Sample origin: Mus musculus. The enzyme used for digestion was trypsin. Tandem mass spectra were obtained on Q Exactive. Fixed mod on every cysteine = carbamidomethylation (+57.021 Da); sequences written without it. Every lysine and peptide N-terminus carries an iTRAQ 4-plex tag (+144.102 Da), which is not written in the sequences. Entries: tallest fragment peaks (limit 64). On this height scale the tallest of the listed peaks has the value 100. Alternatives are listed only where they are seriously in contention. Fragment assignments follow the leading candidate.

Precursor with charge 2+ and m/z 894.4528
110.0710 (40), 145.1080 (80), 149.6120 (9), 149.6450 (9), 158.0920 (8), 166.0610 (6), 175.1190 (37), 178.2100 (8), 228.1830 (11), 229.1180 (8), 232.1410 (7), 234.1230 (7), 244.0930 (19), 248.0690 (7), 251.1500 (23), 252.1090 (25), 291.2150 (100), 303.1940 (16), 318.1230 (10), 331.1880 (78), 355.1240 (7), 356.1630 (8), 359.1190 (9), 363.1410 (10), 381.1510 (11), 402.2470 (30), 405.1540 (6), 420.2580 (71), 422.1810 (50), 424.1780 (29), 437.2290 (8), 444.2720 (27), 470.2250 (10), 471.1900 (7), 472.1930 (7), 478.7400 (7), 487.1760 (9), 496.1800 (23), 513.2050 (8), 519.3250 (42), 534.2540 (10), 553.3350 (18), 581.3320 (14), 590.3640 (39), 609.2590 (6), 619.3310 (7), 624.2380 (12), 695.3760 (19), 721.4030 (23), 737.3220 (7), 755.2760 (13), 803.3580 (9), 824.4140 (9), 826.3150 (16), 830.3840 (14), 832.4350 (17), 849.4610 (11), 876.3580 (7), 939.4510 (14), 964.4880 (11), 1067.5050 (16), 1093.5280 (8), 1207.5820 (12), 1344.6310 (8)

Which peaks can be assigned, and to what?
291.2150 y1, 145.1080 cleaved tag, 331.1880 b1, 420.2580 y2, 519.3250 y3, 110.0710 imm. H, 590.3640 y4, 402.2470 y2-H2O, 444.2720 b2, 252.1090 int. HN, 721.4030 y5, 496.1800 int. HNED, 251.1500 int. LH, 695.3760 b4, 244.0930 int. NE, 553.3350 a3, 832.4350 y6-NH3, 1067.5050 b7, 303.1940 a1, 581.3320 b3, 939.4510 b6, 1207.5820 y9, 381.1510 int. HNE, 964.4880 y7, 849.4610 y6, 363.1410 int. HNE-H2O, 534.2540 b7²⁺, 470.2250 b6²⁺, 359.1190 int. NED, 824.4140 b5, 487.1760 int. NEDQ, 229.1180 int. VE, 1093.5280 y8, 1344.6310 y10

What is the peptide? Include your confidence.
WLHNEDQMAVEK (almost certain, 99%)

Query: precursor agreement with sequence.
Against the calculated m/z of 894.4531, the error is -0.3 ppm.

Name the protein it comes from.
Transaldolase (Taldo1, Q93092), residues 296 to 307.

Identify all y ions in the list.
y1, y2, y3, y4, y5, y6, y7, y8, y9 and y10.